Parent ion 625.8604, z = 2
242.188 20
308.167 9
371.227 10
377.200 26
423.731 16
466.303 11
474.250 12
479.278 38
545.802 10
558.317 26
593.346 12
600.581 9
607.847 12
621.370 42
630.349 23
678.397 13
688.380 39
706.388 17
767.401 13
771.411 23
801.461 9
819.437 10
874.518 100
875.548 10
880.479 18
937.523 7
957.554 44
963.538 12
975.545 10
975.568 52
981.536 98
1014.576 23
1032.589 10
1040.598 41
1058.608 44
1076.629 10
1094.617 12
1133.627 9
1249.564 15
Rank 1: [Carbamidomethyl]-VITIHGPVTTGV
Confidence: high
Molecular formula: C56H95N15O17
Calculated monoisotopic mass: 1249.7030 Da
Mass error: +2.6 ppm
Protein match: Phage protein (A0A6M4B7L0)
Precursor neutral mass: 1249.706 Da
Order not fixed by the main ion series: P7-V8
Peaks accounted for: 242.188 -> a2, 371.227 -> b3, 377.200 -> y4, 466.303 -> b4-18, 479.278 -> b9-18^2, 558.317 -> b11-18^2, 621.370 -> b5, 630.349 -> y7, 678.397 -> b6, 767.401 -> y8, 874.518 -> b8, 880.479 -> y9, 957.554 -> b9-18, 963.538 -> y10-18, 975.568 -> b9, 981.536 -> y10, 1058.608 -> b10-18, 1076.629 -> b10, 1094.617 -> y11, 1133.627 -> b11

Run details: The digestion used trypsin. Instrument = timsTOF HT.